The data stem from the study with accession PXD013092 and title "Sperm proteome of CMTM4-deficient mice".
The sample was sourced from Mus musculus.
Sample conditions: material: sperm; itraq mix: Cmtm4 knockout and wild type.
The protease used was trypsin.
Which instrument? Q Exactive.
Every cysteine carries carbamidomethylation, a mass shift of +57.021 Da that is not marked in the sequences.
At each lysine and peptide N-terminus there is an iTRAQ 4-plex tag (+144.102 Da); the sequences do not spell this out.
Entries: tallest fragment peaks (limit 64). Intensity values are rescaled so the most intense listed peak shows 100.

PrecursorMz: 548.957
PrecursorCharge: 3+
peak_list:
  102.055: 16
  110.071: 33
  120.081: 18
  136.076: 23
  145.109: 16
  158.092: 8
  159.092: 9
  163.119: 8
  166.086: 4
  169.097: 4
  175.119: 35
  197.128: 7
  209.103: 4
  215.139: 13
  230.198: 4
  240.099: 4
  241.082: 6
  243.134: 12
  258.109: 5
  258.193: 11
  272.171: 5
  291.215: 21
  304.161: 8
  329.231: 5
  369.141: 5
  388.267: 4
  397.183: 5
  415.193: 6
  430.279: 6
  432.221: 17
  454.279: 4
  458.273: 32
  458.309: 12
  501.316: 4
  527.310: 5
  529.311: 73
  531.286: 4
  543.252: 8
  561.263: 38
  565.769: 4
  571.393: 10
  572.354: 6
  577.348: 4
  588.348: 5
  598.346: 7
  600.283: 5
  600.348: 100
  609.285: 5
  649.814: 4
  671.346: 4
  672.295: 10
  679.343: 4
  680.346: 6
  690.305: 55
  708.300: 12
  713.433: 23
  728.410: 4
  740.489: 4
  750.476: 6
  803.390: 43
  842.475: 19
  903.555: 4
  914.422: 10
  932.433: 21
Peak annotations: 175.119 = y1 +R, 304.161 = y2 +E, 432.221 = y3 +Q, 561.263 = y4 +E, 690.305 = y5 +E, 803.390 = y6 +L, 932.433 = y7 +E, 258.193 = b1 +L, 329.231 = b2 +A, 458.273 = b3 +E, 529.311 = b4 +A, 600.348 = b5 +A, 713.433 = b6 +L, 842.475 = b7 +E, 158.092 = y1-17, 415.193 = y3-17, 543.252 = y4-18, 672.295 = y5-18, 914.422 = y7-18, 649.814 = y11-18^2+, 230.198 = a1, 430.279 = a3, 501.316 = a4, 572.354 = a5, 215.139 = int. LE-28, 240.099 = int. EQ-18, 243.134 = int. LE, 258.109 = int. EQ, 102.055 = imm(E), 145.109 = tag ion
Top candidate: LAEAALELEEQER (99%)
Modifications: only the fixed ones | Chemical formula: C67[13C]3H117N18[15N]O26 | Calculated mass: 1643.8488 Da | Explained intensity: 70% | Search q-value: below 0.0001 | Organism: Mus musculus | Precursor neutral mass: 1643.849 Da | Residues the ladder does not order: none